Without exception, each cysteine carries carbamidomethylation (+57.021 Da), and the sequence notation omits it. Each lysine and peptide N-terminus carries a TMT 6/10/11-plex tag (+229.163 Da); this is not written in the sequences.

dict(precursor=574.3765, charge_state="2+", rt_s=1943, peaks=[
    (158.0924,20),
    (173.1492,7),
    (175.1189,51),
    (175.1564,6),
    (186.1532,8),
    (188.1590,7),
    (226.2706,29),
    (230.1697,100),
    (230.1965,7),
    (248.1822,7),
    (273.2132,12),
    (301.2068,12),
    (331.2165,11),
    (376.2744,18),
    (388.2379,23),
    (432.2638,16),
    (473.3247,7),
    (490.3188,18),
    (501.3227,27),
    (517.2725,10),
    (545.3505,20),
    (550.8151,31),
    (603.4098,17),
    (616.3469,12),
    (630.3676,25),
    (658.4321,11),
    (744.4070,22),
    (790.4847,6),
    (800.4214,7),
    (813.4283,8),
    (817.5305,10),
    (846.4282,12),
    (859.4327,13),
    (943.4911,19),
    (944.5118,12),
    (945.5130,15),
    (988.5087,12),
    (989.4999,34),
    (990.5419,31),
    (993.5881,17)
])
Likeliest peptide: TTLLGGK
Conf.: 95%
Modifications: only the fixed ones | Molecular formula: C46[13C]8H96N10[15N]2O14 | Monoisotopic mass: 1146.7378 Da | Matched intensity: 28% | Bond coverage: 5 of 6 | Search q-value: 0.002 | Measured neutral mass: 1146.738 Da | Order not fixed by the main ion series: none
Assignments:
230.1697 intact tag
545.3505 b3
490.3188 y3
376.2744 y1
432.2638 b2
658.4321 b4
331.2165 b1
817.5305 y6

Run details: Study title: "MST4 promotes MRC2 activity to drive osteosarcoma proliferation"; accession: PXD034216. The sample material stems from Homo sapiens. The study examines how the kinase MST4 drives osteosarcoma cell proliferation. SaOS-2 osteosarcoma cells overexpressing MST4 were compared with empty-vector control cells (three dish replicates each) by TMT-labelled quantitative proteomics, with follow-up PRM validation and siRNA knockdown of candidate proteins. Experimental condition: strain: SaOS-2; material: osteosarcoma cells; tmt mix: MST4 overexpression and empty vector control, three replicates each. Enzyme used for proteolysis: trypsin. Instrument and fragmentation method: Orbitrap Fusion, HCD.